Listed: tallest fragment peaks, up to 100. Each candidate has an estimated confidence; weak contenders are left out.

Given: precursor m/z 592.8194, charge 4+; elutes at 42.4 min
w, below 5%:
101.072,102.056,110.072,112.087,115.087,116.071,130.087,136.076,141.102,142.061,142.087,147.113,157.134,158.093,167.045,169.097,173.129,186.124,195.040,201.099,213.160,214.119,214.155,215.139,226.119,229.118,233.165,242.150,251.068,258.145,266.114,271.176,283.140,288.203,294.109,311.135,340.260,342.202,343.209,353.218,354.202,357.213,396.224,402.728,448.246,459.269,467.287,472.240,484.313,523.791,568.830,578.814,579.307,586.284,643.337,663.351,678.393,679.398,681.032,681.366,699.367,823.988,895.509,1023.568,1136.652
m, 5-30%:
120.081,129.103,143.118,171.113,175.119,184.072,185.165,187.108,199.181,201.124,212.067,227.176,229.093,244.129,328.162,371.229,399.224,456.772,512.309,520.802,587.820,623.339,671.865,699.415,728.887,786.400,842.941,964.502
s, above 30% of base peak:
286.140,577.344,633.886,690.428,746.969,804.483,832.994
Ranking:
1) NNVIGK[+58.0055]LDNPAQELTFGRPAR: more likely than not
Explained peaks: 101.072 (immonium Q) | 102.056 (immonium E) | 112.087 (immonium R-NH3) | 120.081 (immonium F) | 158.093 (y1-NH3) | 175.119 (y1) | 201.099 (a2) | 212.067 (b2-NH3) | 229.093 (b2) | 283.140 (int(NPA)) | 311.135 (b3-NH3) | 328.162 (b3) | 343.209 (y3) | 357.213 (int(IGK[+58.0055])) | 402.728 (y7++) | 448.246 (y12+++) | 459.269 (y8++) | 472.240 (int(GK[+58.0055]LD)) | 523.791 (y9++) | 578.814 (y10-H2O++) | 579.307 (y10-NH3++) | 587.820 (y10++) | 623.339 (y11++) | 643.337 (y17+++) | 663.351 (y12-NH3++) | 671.865 (y12++) | 681.032 (y18+++) | 681.366 (y18+++ isotope) | 728.887 (y13++) | 786.400 (y14++) | 842.941 (y15++) | 964.502 (y17++)

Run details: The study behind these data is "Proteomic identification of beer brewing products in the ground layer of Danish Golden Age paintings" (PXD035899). Palaeoproteomic analysis of the ground layer of canvas paintings from the Danish Golden Age, to identify the protein-based materials used. Samples from ten paintings were digested and measured by LC-MS/MS alongside laboratory blanks, and the data were also processed with a metabolomics workflow. The sample: material: painting ground layer (canvas). The protease here was trypsin. Precursors were fragmented using HCD; instrument: Q Exactive HF.